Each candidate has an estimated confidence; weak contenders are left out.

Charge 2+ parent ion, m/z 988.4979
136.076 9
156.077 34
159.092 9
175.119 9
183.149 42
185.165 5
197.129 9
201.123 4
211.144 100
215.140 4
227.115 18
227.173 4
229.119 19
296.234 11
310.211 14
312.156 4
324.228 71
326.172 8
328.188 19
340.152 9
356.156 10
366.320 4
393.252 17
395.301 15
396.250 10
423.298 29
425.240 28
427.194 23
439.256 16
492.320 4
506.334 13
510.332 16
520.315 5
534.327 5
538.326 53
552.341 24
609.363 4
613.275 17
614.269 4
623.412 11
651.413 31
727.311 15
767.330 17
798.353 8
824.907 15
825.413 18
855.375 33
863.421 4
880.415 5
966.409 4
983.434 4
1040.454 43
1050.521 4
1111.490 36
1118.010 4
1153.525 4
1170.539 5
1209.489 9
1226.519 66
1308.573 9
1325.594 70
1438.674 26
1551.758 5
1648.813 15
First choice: LDVPLIVDAGQGANWAEAH
How sure: high, 99%
Other possibilities: nothing close
Molecular formula: C88H134N24O28
Theoretical neutral mass: 1974.9799 Da
Intensity explained: 82%
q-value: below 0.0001
Protein: DNA polymerase I (polA, A1B356)
Location: 922-940
Species: Paracoccus denitrificans
Measured neutral mass: 1974.981 Da
Order not fixed by the main ion series: L1-D2
Peak identities: y1 at 156.077; imm(W) at 159.092; int(PL-28) at 183.149; int(VP) at 197.129; a2 at 201.123; int(PL) at 211.144; y2 at 227.115; b2 at 229.119; int(VPL) at 310.211; int(DVP) at 312.156; int(PLI) at 324.228; b3 at 328.188; y3 at 356.156; int(VPLI) at 423.298; b4 at 425.240; y4 at 427.194; a5 at 510.332; b5-18 at 520.315; b5 at 538.326; int(PLIVDA) at 609.363; y5 at 613.275; a6 at 623.412; b6 at 651.413; y6 at 727.311; y7 at 798.353; y16^2+ at 824.907; y16^2+ M+1 at 825.413; y8 at 855.375; y9-17 at 966.409; y9 at 983.434; y10 at 1040.454; y11 at 1111.490; y12-17 at 1209.489; y12 at 1226.519; y13-17 at 1308.573; y13 at 1325.594; y14 at 1438.674; y15 at 1551.758; y16 at 1648.813

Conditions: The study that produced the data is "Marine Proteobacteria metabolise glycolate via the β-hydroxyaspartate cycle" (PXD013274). Sample from Paracoccus denitrificans PD1222. Recorded for this sample: strain: PD1222; material: cells; time: mid-exponential phase; extract: SDS lysate, tryptic peptides (SP3). Protein digestion was performed with trypsin. Note that the instrument was Q Exactive.